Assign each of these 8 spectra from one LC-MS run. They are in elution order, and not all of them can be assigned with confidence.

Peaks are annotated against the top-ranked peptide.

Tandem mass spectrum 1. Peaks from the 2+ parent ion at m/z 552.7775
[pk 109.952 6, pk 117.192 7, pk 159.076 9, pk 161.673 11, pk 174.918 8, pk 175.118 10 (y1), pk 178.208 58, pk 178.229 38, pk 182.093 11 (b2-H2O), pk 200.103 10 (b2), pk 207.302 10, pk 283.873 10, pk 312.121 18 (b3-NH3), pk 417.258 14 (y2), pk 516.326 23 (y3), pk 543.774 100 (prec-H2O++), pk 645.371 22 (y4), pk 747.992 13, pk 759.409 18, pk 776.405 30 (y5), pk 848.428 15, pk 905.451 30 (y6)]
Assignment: QAEMEVK[GG]R
Confidence: 99%
Alternative assignments: none found
Calculated mass: 1103.5393 Da
Intensity explained: 57%
Cleavages seen: 6 of 7

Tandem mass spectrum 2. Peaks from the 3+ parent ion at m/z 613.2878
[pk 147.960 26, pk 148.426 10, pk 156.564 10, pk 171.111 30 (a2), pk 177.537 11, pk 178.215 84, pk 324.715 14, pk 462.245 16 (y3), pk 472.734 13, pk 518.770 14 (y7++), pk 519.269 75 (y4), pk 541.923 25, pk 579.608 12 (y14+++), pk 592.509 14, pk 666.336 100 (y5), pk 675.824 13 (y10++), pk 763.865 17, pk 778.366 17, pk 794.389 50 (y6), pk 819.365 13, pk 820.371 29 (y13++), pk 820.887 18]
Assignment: TPSSDAQDK[GG]QFGTWR
Confidence: 99%
Alternative assignments: none found
Calculated mass: 1836.8391 Da
Intensity explained: 56%
Cleavages seen: 8 of 14

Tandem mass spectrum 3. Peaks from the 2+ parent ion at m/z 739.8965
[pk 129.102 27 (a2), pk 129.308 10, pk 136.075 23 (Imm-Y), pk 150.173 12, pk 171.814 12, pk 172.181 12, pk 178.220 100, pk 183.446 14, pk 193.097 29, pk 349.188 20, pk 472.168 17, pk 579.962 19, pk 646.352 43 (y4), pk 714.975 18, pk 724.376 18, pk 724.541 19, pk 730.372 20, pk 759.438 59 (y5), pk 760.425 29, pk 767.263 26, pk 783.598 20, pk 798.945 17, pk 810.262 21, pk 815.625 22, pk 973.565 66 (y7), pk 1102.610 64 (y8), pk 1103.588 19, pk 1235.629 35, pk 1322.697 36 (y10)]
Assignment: GVGYETILK[GG]EQK
Confidence: 85%
Alternative assignments: none found
Calculated mass: 1477.7777 Da
Intensity explained: 39%
Cleavages seen: 5 of 11

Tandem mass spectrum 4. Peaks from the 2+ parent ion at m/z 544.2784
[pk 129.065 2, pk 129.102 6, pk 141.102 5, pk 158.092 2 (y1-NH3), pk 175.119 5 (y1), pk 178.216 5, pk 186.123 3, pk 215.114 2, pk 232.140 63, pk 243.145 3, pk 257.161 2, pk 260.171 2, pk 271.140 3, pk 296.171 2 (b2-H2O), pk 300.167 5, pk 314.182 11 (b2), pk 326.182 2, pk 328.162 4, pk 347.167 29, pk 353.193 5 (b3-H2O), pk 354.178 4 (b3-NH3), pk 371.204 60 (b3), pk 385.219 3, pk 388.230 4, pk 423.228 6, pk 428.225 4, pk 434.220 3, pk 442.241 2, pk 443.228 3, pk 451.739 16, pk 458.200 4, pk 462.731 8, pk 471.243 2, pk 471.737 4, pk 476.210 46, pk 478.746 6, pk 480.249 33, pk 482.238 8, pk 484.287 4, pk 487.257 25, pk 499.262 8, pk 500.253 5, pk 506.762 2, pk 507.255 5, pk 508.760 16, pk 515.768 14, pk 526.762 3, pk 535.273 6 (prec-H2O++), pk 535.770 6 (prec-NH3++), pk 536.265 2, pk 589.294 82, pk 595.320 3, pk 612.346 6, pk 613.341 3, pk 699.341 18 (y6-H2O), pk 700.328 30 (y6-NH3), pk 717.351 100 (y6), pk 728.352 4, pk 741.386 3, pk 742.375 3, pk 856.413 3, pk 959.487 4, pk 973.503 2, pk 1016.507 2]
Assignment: K[GG]AGDALNER
Confidence: 35%
Alternative assignments: AGVQKEGENR (20%)
The evidence is split between these peptides.

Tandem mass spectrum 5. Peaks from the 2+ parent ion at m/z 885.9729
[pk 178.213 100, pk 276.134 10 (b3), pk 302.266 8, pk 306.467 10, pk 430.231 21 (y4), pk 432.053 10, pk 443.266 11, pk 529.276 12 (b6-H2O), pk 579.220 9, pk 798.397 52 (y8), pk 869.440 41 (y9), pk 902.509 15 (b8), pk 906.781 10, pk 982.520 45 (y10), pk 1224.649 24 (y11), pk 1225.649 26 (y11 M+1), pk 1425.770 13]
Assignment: FAGASIK[GG]IAPAEAPDAK
Confidence: 90%
Alternative assignments: none found
Calculated mass: 1769.9312 Da
Intensity explained: 59%
Cleavages seen: 6 of 16

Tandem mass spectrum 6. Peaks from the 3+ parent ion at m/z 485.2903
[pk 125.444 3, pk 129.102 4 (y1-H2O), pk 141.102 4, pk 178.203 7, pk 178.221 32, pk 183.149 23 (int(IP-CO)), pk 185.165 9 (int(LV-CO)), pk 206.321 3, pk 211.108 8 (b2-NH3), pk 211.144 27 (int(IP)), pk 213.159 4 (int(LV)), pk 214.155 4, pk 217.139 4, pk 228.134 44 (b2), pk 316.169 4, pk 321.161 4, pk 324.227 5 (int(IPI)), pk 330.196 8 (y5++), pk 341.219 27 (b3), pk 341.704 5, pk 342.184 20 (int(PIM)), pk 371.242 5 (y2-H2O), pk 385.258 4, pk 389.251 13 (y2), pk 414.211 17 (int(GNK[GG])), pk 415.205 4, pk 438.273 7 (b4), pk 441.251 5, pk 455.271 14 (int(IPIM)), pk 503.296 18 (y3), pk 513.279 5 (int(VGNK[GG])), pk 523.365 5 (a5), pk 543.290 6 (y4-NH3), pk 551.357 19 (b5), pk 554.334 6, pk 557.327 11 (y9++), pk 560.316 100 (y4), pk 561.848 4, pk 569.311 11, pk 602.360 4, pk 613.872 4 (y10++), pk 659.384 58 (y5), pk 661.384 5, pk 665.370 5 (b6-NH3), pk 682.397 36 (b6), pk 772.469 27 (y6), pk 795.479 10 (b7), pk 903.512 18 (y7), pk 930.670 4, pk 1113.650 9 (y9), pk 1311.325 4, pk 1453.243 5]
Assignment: VQIPIMLVGNK[GG]K
Confidence: 95%
Alternative assignments: none found
Calculated mass: 1452.8487 Da
Intensity explained: 81%
Cleavages seen: 9 of 11

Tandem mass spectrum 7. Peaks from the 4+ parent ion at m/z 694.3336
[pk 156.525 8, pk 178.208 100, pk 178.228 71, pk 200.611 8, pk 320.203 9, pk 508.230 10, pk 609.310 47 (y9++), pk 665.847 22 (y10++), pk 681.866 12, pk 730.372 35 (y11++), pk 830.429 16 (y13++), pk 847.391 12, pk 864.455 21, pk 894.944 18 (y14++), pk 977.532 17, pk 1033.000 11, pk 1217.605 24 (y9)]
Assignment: EYFGGFGEVESIELPMDNKTNK[GG]R
Confidence: 35%
Alternative assignments: EYFGGFGEVESIELPMDNK[GG]TNKR (25%)
These differ only in where the modification sits.

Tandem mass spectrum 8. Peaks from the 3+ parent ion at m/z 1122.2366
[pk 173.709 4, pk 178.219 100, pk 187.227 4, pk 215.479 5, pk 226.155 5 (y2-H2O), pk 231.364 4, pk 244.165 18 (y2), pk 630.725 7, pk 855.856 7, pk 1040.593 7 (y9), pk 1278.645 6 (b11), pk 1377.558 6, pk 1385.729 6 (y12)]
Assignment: LGLYSK[GG]TSQSVSGEEIDAMDVQQLSQIVPK
Confidence: 60%
Alternative assignments: none found

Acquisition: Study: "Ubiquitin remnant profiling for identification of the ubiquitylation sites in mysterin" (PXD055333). The sample was prepared from Homo sapiens. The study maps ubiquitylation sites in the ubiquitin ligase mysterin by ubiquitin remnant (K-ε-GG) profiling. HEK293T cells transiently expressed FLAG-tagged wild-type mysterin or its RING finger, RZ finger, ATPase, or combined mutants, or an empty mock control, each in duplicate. Sample details: strain: HEK293T; material: cells; genotype: mysterin wild type overexpression; extract: K-ε-GG ubiquitin remnant peptide enrichment. Peptides were generated by digestion with trypsin. MS instrument: Orbitrap Fusion Lumos | fragmentation: HCD.